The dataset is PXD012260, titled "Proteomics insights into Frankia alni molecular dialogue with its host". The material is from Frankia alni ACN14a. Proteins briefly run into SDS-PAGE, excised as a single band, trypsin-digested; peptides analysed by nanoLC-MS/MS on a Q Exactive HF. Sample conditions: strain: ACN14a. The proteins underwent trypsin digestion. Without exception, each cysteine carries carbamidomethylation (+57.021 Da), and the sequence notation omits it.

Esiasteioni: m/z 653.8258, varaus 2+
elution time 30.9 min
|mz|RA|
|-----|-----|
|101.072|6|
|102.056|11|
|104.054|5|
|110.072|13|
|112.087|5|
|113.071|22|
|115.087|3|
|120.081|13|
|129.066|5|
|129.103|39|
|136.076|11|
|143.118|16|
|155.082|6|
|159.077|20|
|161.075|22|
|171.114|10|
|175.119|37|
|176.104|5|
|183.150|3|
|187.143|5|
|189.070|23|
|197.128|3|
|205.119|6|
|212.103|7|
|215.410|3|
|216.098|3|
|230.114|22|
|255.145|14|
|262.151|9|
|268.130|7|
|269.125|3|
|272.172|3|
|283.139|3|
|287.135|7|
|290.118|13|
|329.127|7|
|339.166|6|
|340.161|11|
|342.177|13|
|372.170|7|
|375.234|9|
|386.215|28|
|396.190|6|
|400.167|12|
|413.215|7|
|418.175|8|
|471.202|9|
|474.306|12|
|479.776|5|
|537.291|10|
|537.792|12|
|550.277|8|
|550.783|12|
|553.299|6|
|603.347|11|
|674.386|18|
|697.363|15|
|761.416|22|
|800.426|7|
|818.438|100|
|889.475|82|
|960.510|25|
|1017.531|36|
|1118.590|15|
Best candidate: GMTGAAGSAEVLSR
P(correct): 99%
Next best: n/a
Modifications: none
Mass error: +1.8 ppm
Intensity explained: 64%
Bond coverage: 12 of 13
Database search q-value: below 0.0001
Species: Frankia alni
Observed mass: 1305.637 Da
Ion assignments: 101.072 (int GA-CO), 102.056 (imm E), 104.054 (imm M), 112.087 (imm R-NH3), 129.066 (int GA), 159.077 (int TG), 161.075 (a2), 175.119 (y1), 189.070 (b2), 212.103 (int TGA-H2O), 216.098 (int AGS), 230.114 (int TGA), 262.151 (y2), 287.135 (int AAGS), 290.118 (b3), 329.127 (b4-H2O), 375.234 (y3), 400.167 (b5-H2O), 418.175 (b5), 471.202 (b6-H2O), 474.306 (y4), 550.783 (y12-H2O^2), 603.347 (y5), 674.386 (y6), 761.416 (y7), 800.426 (y8-H2O), 818.438 (y8), 889.475 (y9), 960.510 (y10), 1017.531 (y11), 1118.590 (y12)